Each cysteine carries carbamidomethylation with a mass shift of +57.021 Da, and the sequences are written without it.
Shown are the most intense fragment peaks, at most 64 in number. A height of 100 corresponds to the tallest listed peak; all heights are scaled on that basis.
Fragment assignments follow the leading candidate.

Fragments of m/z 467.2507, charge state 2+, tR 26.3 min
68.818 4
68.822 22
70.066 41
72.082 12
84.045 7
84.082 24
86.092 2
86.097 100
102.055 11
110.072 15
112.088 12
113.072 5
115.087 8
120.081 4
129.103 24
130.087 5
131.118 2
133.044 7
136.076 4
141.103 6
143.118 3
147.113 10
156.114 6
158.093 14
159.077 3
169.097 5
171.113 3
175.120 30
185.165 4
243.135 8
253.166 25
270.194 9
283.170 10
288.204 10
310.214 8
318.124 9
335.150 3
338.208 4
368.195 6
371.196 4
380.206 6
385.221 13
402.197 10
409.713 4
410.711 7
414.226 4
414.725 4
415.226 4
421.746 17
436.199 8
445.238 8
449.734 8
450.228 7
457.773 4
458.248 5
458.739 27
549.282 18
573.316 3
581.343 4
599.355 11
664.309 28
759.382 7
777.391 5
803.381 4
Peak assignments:
y(1)	175.120
y(2)	335.150
y(3)	436.199
y(4)	549.282
y(5)	664.309
y(6) 2+	410.711
b(2)	270.194
b(3)	385.221
b(5)	599.355
b(6)	759.382
y(1)-NH3	158.093
y(2)-NH3	318.124
y(6)-NH3	803.381
y(6)-NH3 2+	402.197
b(2)-NH3	253.166
b(3)-NH3	368.195
b(5)-H2O	581.343
b(6)-H2O 2+	371.196
precursor-H2O 2+	458.248
precursor-NH3 2+	458.739
Imm-L/I	86.097
Imm-R-NH3	112.088
Imm-C(cam)	133.044
Sequence: LRDLTCR
Confidence: almost certain
Chemical formula: C37H68N14O12S; Explained intensity: 51%; Protein: Acyl-coenzyme A synthetase ACSM1, mitochondrial (Acsm1, Q91VA0); Position in protein: 87-93; Residues whose order the peaks leave open: none

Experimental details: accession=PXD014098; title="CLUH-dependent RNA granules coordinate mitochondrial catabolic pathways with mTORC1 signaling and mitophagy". Biological source: Mus musculus. Conditions of this sample: material: primary hepatocytes; genotype: liver-specific Cluh knockout. Proteins were cut into peptides with trypsin. Fragmentation was carried out by HCD, with Q Exactive as the instrument.